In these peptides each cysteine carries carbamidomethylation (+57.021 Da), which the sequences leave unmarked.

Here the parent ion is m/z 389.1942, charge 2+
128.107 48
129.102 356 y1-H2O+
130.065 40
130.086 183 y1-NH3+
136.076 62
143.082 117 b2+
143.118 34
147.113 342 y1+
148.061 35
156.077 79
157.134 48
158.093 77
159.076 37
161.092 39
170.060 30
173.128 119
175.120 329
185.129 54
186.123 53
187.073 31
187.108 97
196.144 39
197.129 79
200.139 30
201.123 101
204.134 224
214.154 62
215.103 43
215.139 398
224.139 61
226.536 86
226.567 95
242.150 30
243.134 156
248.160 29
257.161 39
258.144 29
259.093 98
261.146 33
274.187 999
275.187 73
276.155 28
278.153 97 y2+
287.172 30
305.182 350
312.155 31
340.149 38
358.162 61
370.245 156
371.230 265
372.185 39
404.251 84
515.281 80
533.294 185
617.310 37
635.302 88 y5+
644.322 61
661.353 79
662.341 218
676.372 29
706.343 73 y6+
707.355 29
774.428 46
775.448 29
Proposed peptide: AAEEVMK, 90%
Modified residues: none
Theoretical neutral mass: 776.3738 Da
Intensity explained: 18%
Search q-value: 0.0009
Source protein: ABC-type transport system, periplasmic component/surface lipoprotein (Ferpe_0004, H9U9H4)
Location: 73-79
Species: Fervidobacterium pennivorans
Neutral mass: 776.374 Da

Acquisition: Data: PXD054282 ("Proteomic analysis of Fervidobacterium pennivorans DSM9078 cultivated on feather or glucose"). The biological material was derived from Fervidobacterium pennivorans DSM 9078. The sample: strain: DSM 9078; genome: CP003260. The protease used was trypsin. The experiment used Orbitrap Exploris 480 as its mass spectrometer.